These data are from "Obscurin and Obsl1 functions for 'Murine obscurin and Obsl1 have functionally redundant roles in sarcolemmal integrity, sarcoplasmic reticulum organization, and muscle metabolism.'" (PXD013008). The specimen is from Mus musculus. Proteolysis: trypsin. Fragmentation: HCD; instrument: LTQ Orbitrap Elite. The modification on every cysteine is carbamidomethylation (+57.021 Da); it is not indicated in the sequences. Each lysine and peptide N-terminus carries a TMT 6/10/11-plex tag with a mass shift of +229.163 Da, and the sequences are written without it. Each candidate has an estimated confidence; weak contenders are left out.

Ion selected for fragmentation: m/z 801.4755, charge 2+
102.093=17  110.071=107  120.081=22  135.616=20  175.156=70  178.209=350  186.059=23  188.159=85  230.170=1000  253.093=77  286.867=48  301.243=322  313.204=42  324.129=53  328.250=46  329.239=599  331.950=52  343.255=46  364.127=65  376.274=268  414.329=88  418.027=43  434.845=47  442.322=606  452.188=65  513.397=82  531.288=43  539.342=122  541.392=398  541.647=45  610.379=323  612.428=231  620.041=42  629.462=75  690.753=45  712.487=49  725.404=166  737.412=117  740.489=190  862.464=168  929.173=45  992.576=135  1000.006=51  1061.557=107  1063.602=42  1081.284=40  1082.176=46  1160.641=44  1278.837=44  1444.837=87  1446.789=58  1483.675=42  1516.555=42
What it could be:
  VLVAQHDAYK (firm)
Chemical formula: C68[13C]8H122N16[15N]2O19; Precursor error: +1.4 ppm; Matched intensity: 74%; Bond coverage: 9 of 9; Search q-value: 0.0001; Protein's organism: Mus musculus; Measured neutral mass: 1600.936 Da; Order taken from the database: none
Fragment ions: 230.170: whole tag; 442.322: b2; 329.239: b1; 541.392: b3; 610.379: y3; 301.243: a1; 376.274: y1; 612.428: b4; 740.489: b5; 862.464: y5; 725.404: y4; 992.576: b7; 539.342: y2; 110.071: H immonium; 1061.557: y7; 414.329: a2; 513.397: a3; 253.093: int. HD; 452.188: int. AQHD; 324.129: int. HDA; 1160.641: y8; 531.288: y7 2+; 1063.602: b8